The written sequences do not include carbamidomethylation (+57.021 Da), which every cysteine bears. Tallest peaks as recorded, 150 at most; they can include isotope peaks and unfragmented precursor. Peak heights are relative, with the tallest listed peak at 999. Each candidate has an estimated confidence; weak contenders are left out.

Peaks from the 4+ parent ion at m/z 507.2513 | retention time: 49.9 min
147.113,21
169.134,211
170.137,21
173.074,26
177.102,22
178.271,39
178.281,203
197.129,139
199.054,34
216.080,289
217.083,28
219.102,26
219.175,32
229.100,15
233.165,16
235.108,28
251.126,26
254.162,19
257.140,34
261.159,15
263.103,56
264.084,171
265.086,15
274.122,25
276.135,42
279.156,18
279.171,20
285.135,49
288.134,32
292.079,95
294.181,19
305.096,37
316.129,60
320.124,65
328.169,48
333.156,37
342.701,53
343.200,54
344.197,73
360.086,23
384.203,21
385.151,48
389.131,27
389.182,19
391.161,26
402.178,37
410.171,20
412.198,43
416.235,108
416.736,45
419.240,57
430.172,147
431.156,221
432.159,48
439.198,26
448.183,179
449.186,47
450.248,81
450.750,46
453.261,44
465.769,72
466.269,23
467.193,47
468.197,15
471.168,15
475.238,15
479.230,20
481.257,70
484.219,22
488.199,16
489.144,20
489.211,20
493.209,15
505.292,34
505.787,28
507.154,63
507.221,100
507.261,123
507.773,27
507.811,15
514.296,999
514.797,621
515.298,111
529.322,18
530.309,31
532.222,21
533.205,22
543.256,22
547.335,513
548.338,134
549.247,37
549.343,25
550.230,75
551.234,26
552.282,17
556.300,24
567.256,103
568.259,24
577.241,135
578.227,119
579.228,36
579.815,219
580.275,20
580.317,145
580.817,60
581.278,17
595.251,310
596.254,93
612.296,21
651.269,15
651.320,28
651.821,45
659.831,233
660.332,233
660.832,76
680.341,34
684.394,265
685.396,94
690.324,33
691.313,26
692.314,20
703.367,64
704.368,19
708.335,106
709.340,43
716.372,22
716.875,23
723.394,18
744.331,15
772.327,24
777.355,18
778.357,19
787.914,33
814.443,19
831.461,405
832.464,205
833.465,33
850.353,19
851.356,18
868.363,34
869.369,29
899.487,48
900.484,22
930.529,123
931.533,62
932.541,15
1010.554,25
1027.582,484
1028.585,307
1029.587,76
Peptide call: QGFDFLCMPVFHPRFK (99%)
Elemental formula: C96H136N24O21S2
Intensity explained: 79%
Bonds covered: 13 of 15
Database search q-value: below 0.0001
Observed mass: 2024.976 Da
Residues the ladder does not order: G2-F3, P13-R14
What each peak is:
  147.113 y1 +K
  294.181 y2 +F
  547.335 y4 +PR
  684.394 y5 +H
  342.701 y5++
  831.461 y6 +F
  416.235 y6++
  930.529 y7 +V
  465.769 y7++
  1027.582 y8 +P
  514.296 y8++
  343.200 y8+++
  579.815 y9++ +M
  659.831 y10++ +C
  716.372 y11++ +L
  475.238 y15++++
  333.156 b3 +QGF
  448.183 b4 +D
  595.251 b5 +F
  708.335 b6 +L
  868.363 b7 +C
  529.322 y4-H2O
  530.309 y4-NH3
  814.443 y6-NH3
  1010.554 y8-NH3
  651.320 y10-NH3++
  316.129 b3-NH3
  430.172 b4-H2O
  431.156 b4-NH3
  577.241 b5-H2O
  578.227 b5-NH3
  690.324 b6-H2O
  691.313 b6-NH3
  850.353 b7-H2O
  567.256 a5
  680.341 a6
  169.134 internal PV-CO
  197.129 internal PV
  229.100 internal MP
  233.165 internal FL-CO
  235.108 internal FD-CO
  254.162 internal PR
  257.140 internal FH-CO
  261.159 internal FL
  263.103 internal FD
  264.084 internal CM-CO
  274.122 internal LC
  285.135 internal FH
  292.079 internal CM
  320.124 internal GFD
  328.169 internal MPV
  344.197 internal PVF
  384.203 internal VFH
  389.131 internal CMP
  410.171 internal FDF
  467.193 internal GFDF
  481.257 internal PVFH
  488.199 internal CMPV
  170.137 internal PV-CO isotope
  265.086 internal CM-CO isotope
  416.736 y6++ isotope
  432.159 b4-NH3 isotope
  449.186 b4 isotope
  466.269 y7++ isotope
  468.197 internal GFDF isotope
  514.797 y8++ isotope
  515.298 y8++ 2nd isotope
  548.338 y4 isotope
  549.343 y4 2nd isotope
  568.259 a5 isotope
  579.228 b5-NH3 isotope
  580.317 y9++ isotope
  580.817 y9++ 2nd isotope
  596.254 b5 isotope
  660.332 y10++ isotope
  660.832 y10++ 2nd isotope
  685.396 y5 isotope
  692.314 b6-NH3 isotope
  709.340 b6 isotope
  716.875 y11++ isotope
  832.464 y6 isotope
  833.465 y6 2nd isotope
  851.356 b7-H2O isotope
  869.369 b7 isotope
  931.533 y7 isotope
  932.541 y7 2nd isotope
  1028.585 y8 isotope
  1029.587 y8 2nd isotope

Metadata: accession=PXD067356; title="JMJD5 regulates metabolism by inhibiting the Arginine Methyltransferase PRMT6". The study covers Homo sapiens and Mus musculus. The protease here was trypsin. The instrument in this experiment was Orbitrap Fusion Lumos; ions were fragmented by HCD.